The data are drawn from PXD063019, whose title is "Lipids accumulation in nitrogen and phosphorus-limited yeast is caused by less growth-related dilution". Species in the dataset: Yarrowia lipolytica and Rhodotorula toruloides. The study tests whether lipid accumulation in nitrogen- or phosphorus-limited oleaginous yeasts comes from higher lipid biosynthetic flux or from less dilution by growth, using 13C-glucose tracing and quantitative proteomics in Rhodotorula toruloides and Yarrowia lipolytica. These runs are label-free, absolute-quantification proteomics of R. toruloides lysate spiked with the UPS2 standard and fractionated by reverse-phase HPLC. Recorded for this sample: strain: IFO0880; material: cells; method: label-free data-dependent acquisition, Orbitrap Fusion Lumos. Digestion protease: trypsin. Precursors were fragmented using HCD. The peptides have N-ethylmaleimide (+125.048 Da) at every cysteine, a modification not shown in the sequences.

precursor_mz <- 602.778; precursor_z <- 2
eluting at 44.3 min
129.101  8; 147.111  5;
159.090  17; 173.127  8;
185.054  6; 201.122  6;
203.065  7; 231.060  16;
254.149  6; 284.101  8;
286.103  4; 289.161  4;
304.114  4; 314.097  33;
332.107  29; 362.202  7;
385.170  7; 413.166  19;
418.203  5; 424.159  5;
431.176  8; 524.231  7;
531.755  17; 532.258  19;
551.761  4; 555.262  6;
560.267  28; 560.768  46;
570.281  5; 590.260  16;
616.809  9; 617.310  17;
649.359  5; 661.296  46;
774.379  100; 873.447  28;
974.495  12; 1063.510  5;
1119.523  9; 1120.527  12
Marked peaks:
147.111	y1 +K
362.202	y3 +SQ
590.260	y4 +C
661.296	y5 +A
774.379	y6 +L
873.447	y7 +V
974.495	y8 +T
231.060	b2 +DD
332.107	b3 +T
431.176	b4 +V
129.101	y1-H2O
314.097	b3-H2O
413.166	b4-H2O
203.065	a2
304.114	a3
173.127	internal TV-CO
201.122	internal TV
Proposed sequence: DDTVLACSQK
ID confidence: 99%
Calculated monoisotopic mass: 1203.5442 Da
Bond coverage: 7 of 9
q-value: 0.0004